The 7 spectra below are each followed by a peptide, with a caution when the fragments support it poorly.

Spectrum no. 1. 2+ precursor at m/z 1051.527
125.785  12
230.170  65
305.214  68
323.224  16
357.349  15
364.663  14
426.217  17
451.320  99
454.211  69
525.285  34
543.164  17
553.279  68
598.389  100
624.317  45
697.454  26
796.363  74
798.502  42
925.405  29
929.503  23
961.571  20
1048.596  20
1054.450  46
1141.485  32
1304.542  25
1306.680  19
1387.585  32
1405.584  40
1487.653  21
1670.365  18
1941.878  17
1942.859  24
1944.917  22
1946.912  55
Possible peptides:
- [+304.2071]-C[+45.9877]VAGDEESYTVFK[+304.2071], 0.90
Ions assigned: [(598.389, "y2"), (451.320, "y1"), (796.363, "b5"), (454.211, "b1"), (305.214, "tag ion"), (553.279, "b2"), (1054.450, "b7"), (624.317, "b3"), (798.502, "y4"), (1405.584, "b10"), (525.285, "a2"), (1141.485, "b8"), (1387.585, "b10-H2O"), (925.405, "b6"), (697.454, "y3"), (1304.542, "b9"), (961.571, "y5"), (1048.596, "y6"), (1306.680, "y8"), (426.217, "a1")]

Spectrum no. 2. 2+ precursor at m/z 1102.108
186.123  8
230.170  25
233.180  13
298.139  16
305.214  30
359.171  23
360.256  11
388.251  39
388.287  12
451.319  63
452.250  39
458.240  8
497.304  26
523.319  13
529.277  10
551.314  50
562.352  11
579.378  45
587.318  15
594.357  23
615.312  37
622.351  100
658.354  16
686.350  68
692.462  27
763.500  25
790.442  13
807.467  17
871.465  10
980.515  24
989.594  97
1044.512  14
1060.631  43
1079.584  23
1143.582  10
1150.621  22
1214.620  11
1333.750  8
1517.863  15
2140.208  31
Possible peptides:
- (tmtpro)-M(ox)YAPAW(kyn)VAPEALQK(tmtpro), 0.85
Ions assigned: [(622.351, "b3-CH4SO"), (989.594, "y6"), (686.350, "b3"), (451.319, "y1"), (551.314, "b2-CH4SO"), (579.378, "y2"), (1060.631, "y7"), (452.250, "b1"), (615.312, "b2"), (305.214, "tag ion"), (692.462, "y3"), (763.500, "y4"), (980.515, "b6-CH4SO"), (359.171, "internal PAW(kyn)"), (1079.584, "b7-CH4SO"), (1150.621, "b8-CH4SO"), (298.139, "internal APE"), (658.354, "a3"), (1517.863, "y11"), (587.318, "a2"), (1044.512, "b6"), (790.442, "b5-CH4SO"), (1214.620, "b8"), (562.352, "y2-NH3"), (1143.582, "b7"), (529.277, "internal PAW(kyn)VA"), (458.240, "internal PAW(kyn)V")]

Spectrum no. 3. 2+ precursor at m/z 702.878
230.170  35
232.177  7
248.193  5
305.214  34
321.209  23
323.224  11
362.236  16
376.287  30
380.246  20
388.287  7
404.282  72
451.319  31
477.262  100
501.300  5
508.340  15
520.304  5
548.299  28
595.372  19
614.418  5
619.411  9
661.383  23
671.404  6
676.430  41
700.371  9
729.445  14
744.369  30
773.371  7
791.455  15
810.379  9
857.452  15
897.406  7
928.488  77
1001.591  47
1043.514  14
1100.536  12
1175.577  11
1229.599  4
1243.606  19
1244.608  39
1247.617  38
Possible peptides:
- [+304.2071]-GN[+0.9840]AIC[+45.9877]SGK[+304.2071], 0.90
Ions assigned: [(477.262, "b2"), (928.488, "y6"), (305.214, "tag ion"), (451.319, "y1"), (744.369, "y4"), (548.299, "b3"), (661.383, "b4"), (595.372, "y3"), (362.236, "b1"), (508.340, "y2"), (857.452, "y5"), (1043.514, "y7"), (810.379, "b5"), (897.406, "b6"), (520.304, "a3")]

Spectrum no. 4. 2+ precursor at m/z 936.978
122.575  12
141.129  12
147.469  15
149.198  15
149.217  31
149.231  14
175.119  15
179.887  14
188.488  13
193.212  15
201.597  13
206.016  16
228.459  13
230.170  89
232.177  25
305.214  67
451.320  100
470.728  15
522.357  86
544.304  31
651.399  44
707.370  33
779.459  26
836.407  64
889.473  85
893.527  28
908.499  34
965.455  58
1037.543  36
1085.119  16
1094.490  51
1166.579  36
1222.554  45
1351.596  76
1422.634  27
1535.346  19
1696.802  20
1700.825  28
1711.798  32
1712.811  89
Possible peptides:
- (tmtpro)-E(-h2o)QYEEEQEAK(tmtpro), 0.90
Ions assigned: [(451.320, "y1"), (522.357, "y2"), (1351.596, "b8"), (305.214, "tag ion"), (836.407, "b4"), (965.455, "b5"), (1094.490, "b6"), (1222.554, "b7"), (651.399, "y3"), (1166.579, "y7"), (1037.543, "y6"), (908.499, "y5"), (707.370, "b3"), (544.304, "b2"), (1422.634, "b9"), (779.459, "y4")]

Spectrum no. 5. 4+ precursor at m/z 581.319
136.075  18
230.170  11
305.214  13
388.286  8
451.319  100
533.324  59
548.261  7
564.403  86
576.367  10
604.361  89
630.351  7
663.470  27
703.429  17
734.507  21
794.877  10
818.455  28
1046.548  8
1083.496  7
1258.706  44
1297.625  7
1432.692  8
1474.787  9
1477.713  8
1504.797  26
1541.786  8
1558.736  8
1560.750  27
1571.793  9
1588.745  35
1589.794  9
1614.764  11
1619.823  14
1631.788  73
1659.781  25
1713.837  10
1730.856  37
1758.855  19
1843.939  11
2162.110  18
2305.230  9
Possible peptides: unknown

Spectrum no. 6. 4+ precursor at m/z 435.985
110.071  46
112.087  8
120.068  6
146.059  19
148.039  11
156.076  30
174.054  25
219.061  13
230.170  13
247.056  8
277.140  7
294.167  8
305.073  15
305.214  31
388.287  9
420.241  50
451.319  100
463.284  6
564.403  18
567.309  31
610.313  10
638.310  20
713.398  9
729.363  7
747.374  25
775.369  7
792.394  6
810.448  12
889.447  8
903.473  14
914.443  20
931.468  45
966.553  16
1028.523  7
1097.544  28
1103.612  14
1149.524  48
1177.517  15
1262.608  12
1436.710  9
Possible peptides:
- [+304.2071]-DW[+31.9898]HRPC[+45.9877]LK[+304.2071], 0.40
Ions assigned: [(451.319, "y1"), (420.241, "b1"), (1149.524, "a6"), (110.071, "immonium H"), (931.468, "b4"), (305.214, "tag ion"), (747.374, "a3"), (638.310, "b2"), (914.443, "b4-NH3"), (564.403, "y2"), (966.553, "y5"), (1177.517, "b6"), (903.473, "a4"), (1103.612, "y6"), (219.061, "internal PC[+45.9877]-CO"), (810.448, "y4"), (610.313, "a2"), (713.398, "y3"), (294.167, "internal HR"), (247.056, "internal PC[+45.9877]"), (112.087, "immonium R-NH3"), (775.369, "b3"), (1028.523, "b5")]

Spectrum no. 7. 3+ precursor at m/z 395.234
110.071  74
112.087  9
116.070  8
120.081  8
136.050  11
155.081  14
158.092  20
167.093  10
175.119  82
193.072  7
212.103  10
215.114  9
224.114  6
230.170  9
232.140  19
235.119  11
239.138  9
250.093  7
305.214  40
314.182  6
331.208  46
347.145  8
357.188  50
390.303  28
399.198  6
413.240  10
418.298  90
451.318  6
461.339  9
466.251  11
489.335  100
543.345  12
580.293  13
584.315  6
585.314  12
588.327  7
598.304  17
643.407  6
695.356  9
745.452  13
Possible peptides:
- (tmtpro)-LAPGGH(ox)VGR, 0.70
Ions assigned: [(489.335, "b2"), (418.298, "b1"), (175.119, "y1"), (110.071, "immonium H"), (331.208, "y3"), (305.214, "tag ion"), (390.303, "a1"), (158.092, "y1-NH3"), (232.140, "y2"), (598.304, "y6"), (155.081, "internal PG"), (466.251, "y4-H2O"), (212.103, "internal PGG"), (112.087, "immonium R-NH3"), (695.356, "y7"), (461.339, "a2"), (215.114, "y2-NH3"), (314.182, "y3-NH3"), (643.407, "b4")]

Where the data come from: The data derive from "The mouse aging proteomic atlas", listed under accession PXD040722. Derived from Mus musculus. Proteins were digested with trypsin. The instrument was Orbitrap Fusion Lumos.